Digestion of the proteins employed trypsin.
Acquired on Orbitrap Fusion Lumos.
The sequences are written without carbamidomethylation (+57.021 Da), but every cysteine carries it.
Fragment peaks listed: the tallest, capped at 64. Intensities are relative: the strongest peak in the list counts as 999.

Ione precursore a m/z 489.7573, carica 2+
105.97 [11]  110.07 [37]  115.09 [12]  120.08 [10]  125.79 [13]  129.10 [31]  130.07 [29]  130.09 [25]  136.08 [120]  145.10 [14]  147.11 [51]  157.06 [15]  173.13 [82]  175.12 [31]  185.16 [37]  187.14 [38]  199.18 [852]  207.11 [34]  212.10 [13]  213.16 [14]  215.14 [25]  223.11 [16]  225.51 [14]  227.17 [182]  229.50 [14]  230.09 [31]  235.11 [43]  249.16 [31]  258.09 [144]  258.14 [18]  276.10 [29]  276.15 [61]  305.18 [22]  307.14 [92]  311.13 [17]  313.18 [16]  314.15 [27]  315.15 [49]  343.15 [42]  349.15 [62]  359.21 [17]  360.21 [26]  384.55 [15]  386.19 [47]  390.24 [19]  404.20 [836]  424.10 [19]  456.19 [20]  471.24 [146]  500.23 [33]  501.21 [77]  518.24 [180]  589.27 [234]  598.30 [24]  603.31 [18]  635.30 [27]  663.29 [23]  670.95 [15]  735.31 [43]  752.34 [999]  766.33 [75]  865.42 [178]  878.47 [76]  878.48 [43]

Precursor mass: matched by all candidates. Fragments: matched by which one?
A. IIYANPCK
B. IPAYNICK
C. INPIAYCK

Choose A, IIYANPCK. Totals of matched b and y ions: 9 for A, 3 for B and 3 for C.

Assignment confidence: 0.99
Assignments:
- 129.10: y1-H2O
- 130.09: y1-NH3
- 136.08: Imm-Y
- 147.11: y1
- 199.18: a2
- 207.11: internal YA-CO
- 212.10: internal NP
- 227.17: b2
- 230.09: internal PC-CO
- 235.11: internal YA
- 258.09: internal PC
- 307.14: y2
- 349.15: internal YAN
- 386.19: y3-H2O
- 390.24: b3
- 404.20: y3
- 500.23: y4-H2O
- 501.21: y4-NH3
- 518.24: y4
- 589.27: y5
- 735.31: y6-NH3
- 752.34: y6
- 865.42: y7